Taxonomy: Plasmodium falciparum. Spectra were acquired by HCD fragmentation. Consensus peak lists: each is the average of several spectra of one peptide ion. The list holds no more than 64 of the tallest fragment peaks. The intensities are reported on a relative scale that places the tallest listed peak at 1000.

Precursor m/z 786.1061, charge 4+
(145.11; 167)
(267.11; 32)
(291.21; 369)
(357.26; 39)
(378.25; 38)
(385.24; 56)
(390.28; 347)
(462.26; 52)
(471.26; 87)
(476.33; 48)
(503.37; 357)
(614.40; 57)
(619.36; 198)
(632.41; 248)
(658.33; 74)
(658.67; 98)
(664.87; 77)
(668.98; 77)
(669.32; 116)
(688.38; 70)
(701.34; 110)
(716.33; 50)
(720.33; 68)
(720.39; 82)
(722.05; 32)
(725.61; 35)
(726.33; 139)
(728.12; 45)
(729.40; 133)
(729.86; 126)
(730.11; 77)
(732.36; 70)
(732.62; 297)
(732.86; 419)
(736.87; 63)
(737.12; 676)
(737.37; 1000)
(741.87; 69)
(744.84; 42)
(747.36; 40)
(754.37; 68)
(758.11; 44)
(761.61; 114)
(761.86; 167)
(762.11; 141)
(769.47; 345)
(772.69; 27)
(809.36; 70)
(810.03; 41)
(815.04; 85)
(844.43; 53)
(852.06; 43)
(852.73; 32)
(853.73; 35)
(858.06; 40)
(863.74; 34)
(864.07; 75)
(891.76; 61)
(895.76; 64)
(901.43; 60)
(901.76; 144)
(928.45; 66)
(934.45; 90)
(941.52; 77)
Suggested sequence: [+144.1021]-VLFDS[+79.9663]S[+79.9663]SEREDDEK[+144.1021]DGDHEIVK[+144.1021]
How sure: 40%
Alternative assignments: [+144.1021]-VLFDS[+79.9663]SS[+79.9663]EREDDEK[+144.1021]DGDHEIVK[+144.1021], 40%; [+144.1021]-VLFDSS[+79.9663]S[+79.9663]EREDDEK[+144.1021]DGDHEIVK[+144.1021], 15%
Positional isomers that this scan does not fully resolve.
Fragment ions under the best match: [(145.11, "intact tag"), (291.21, "y1"), (357.26, "b2"), (385.24, "y5^2"), (390.28, "y2"), (462.26, "y7-H2O^2"), (471.26, "y7^2"), (476.33, "a3"), (503.37, "y3"), (614.40, "y4-H2O"), (619.36, "b4"), (632.41, "y4"), (658.33, "y14^3"), (658.67, "y14^3 isotope"), (664.87, "y9^2"), (688.38, "b5-H3PO4"), (701.34, "y15^3"), (720.39, "y10-H2O^2"), (729.40, "y10^2"), (761.61, "p-H3PO4^4"), (761.86, "p-H3PO4^4 isotope"), (762.11, "p-H3PO4^4 2nd isotope"), (769.47, "y5"), (844.43, "y12^2"), (941.52, "y7")]